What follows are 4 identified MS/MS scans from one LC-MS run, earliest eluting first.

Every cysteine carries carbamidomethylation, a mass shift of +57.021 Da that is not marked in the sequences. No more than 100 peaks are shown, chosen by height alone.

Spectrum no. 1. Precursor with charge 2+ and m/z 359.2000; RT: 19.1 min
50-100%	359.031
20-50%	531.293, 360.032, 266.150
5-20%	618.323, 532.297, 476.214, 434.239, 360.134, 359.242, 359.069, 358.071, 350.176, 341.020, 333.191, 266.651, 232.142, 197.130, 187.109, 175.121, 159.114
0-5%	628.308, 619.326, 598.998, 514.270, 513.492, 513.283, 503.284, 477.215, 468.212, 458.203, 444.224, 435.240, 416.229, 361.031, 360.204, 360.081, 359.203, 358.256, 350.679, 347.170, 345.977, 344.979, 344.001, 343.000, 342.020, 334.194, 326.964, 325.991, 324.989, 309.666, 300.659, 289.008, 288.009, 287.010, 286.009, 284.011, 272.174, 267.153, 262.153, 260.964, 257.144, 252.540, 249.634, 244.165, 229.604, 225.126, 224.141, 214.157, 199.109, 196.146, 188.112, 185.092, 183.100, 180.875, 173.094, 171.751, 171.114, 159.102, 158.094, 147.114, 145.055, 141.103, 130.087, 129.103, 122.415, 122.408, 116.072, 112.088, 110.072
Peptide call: VSPTASR (0.99)
Formula: C29H52N10O11
Intensity explained: 40%
Marked peaks:
  266.150 y5++
  531.293 y5+
  434.239 y4+
  266.651 y5++ 13C
  159.114 a2+
  532.297 y5+ 13C
  333.191 y3+
  187.109 b2+
  175.121 y1+
  618.323 y6+
  359.203 parent++
  435.240 y4+ 13C
  199.109 int PT
  619.326 y6+ 13C
  513.283 y5-H2O+
  309.666 y6++
  171.114 int PT-CO
  300.659 y6-H2O++
  267.153 y5++ 13C2
  185.092 int SP
  158.094 y1-NH3+
  514.270 y5-NH3+
  262.153 y2+
  257.144 y5-H2O++
  334.194 y3+ 13C
  416.229 y4-H2O+
  173.094 int TA
  188.112 b2+ 13C
  112.088 Imm-R-NH3

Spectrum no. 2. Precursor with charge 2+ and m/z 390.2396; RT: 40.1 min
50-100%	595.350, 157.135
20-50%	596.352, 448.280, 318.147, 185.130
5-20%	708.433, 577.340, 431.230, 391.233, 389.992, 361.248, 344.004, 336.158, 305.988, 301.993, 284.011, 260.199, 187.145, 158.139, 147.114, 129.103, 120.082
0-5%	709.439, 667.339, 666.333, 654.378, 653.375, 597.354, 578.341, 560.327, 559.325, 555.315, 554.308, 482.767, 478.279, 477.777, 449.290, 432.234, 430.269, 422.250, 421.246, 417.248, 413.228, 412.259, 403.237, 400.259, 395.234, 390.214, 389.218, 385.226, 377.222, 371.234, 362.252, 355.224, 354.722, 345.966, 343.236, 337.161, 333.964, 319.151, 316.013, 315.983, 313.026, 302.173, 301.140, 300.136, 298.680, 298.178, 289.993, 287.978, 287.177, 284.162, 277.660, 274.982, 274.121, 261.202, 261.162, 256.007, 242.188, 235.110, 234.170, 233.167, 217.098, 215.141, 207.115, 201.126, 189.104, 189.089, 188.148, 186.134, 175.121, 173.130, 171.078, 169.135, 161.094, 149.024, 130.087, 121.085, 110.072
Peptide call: ALFSTLK (0.99)
Formula: C37H62N8O10
Intensity explained: 78%
Marked peaks:
  595.350 y5+
  157.135 a2+
  596.352 y5+ 13C
  448.280 y4+
  185.130 b2+
  318.147 int FST-H2O
  120.082 Imm-F
  260.199 y2+
  361.248 y3+
  147.114 y1+
  708.433 y6+
  577.340 y5-H2O+
  187.145 int TL-CO
  336.158 int FST
  158.139 a2+ 13C
  129.103 y1-H2O+
  597.354 y5+ 13C2
  319.151 int FST-H2O 13C
  709.439 y6+ 13C
  233.167 int LF-CO
  130.087 y1-NH3+
  284.162 int STL-H2O
  343.236 y3-H2O+
  578.341 y5-H2O+ 13C
  298.178 y5++
  186.134 b2+ 13C
  242.188 y2-H2O+
  217.098 int FS-H2O
  215.141 int TL
  235.110 int FS
  261.202 y2+ 13C
  362.252 y3+ 13C
  354.722 y6++
  261.162 int LF
  337.161 int FST 13C
  430.269 y4-H2O+
  121.085 Imm-F 13C
  207.115 int FS-CO
  189.089 int ST
  171.078 int ST-H2O
  355.224 y6++ 13C
  302.173 int STL
  188.148 int TL-CO 13C
  161.094 int ST-CO
  298.680 y5++ 13C
  234.170 int LF-CO 13C

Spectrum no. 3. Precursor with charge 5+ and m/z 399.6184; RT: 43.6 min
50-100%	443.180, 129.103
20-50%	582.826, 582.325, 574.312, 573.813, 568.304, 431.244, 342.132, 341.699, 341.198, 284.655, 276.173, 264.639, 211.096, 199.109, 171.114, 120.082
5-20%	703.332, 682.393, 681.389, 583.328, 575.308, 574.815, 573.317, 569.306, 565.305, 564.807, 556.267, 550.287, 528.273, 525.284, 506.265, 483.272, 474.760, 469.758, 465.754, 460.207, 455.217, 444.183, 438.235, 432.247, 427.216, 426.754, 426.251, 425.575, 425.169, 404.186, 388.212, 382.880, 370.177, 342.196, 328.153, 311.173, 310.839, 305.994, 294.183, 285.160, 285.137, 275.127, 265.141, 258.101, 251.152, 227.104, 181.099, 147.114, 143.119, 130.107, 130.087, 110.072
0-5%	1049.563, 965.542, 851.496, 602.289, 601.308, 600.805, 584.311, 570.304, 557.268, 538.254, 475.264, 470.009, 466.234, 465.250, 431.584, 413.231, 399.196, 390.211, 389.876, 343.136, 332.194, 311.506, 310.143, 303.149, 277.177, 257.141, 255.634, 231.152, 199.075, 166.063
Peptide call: TPEDIFKPTNGIIHHFK (0.99)
Formula: C93H140N24O25
Intensity explained: 79%
Marked peaks:
  129.103 y1-H2O+
  443.180 b4+
  341.198 y5++
  573.813 y10-NH3++
  120.082 Imm-F
  342.132 int PED
  431.244 y3+
  568.304 y4+
  582.325 y10++
  574.312 y10-NH3++ 13C
  199.109 b2+
  582.826 y10++ 13C
  284.655 y4++
  171.114 a2+
  341.699 y5++ 13C
  276.173 y2-H2O+
  426.251 y7++
  681.389 y5+
  110.072 Imm-H
  275.127 int HH
  294.183 y2+
  444.183 b4+ 13C
  556.267 b5+
  574.815 y10-NH3++ 13C2
  569.306 y4+ 13C
  147.114 y1+
  251.152 int IH
  227.104 int PE
  285.137 int HF
  432.247 y3+ 13C
  328.153 b3+
  425.169 b4-H2O+
  388.212 int IHH
  682.393 y5+ 13C
  426.754 y7++ 13C
  573.317 y10-H2O++
  455.217 int PEDI
  483.272 y8++
  583.328 y10++ 13C2
  506.265 b9-H2O++
  528.273 a5+
  181.099 b2-H2O+
  130.087 y1-NH3+
  130.107 y1-H2O+ 13C
  285.160 int NGI
  525.284 y9-NH3++
  474.760 y8-NH3++
  703.332 b6+
  370.177 int PTNG
  310.143 b3-H2O+
  343.136 int PED 13C
  965.542 y8+
  257.141 int HF-CO
  475.264 y8-NH3++ 13C
  600.805 b11++
  557.268 b5+ 13C
  570.304 y4+ 13C2
  1049.563 y9-NH3+
  538.254 b5-H2O+
  851.496 y7+
  413.231 y3-H2O+
  601.308 b11++ 13C
  602.289 int PEDIF
  277.177 y2-H2O+ 13C

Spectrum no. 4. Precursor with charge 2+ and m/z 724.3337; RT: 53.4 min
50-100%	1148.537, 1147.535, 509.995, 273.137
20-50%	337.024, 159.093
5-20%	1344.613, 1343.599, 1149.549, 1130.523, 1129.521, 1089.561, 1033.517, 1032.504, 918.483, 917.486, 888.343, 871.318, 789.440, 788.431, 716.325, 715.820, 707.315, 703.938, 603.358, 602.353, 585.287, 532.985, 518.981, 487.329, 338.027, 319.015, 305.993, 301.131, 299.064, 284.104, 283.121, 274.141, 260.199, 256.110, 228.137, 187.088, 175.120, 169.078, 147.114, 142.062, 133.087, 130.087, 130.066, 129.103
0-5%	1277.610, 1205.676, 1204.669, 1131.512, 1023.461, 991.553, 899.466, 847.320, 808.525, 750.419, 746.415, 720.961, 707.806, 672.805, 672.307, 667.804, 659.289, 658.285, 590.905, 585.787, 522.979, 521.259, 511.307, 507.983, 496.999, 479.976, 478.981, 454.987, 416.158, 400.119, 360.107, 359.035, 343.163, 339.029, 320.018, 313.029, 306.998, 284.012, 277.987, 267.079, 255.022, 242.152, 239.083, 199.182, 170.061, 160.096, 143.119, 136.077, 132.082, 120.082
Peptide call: NWN[Deamidated]DEWDNLIK (0.99)
Formula: C65H90N16O22
Intensity explained: 53%
Marked peaks:
  273.137 a2+
  1147.535 y9+
  1148.537 y9+ 13C
  159.093 Imm-W
  147.114 y1+
  301.131 b2+
  917.486 y7+
  602.353 y5+
  284.104 b2-NH3+
  788.431 y6+
  274.141 a2+ 13C
  487.329 y4+
  1032.504 y8+
  918.483 y7+ 13C
  260.199 y2+
  283.121 b2-H2O+
  130.087 y1-NH3+
  129.103 y1-H2O+
  715.820 parent-NH3++
  716.325 parent-NH3++ 13C
  1149.549 y9+ 13C2
  228.137 int NL
  789.440 y6+ 13C
  603.358 y5+ 13C
  1129.521 y9-H2O+
  360.107 int N[Deamidated]DE
  899.466 y7-H2O+
  160.096 Imm-W 13C
  343.163 int DNL
  416.158 b3+

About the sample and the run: Sampled organism(s): Homo sapiens. Digestion enzyme: trypsin. Method used for fragmentation: HCD.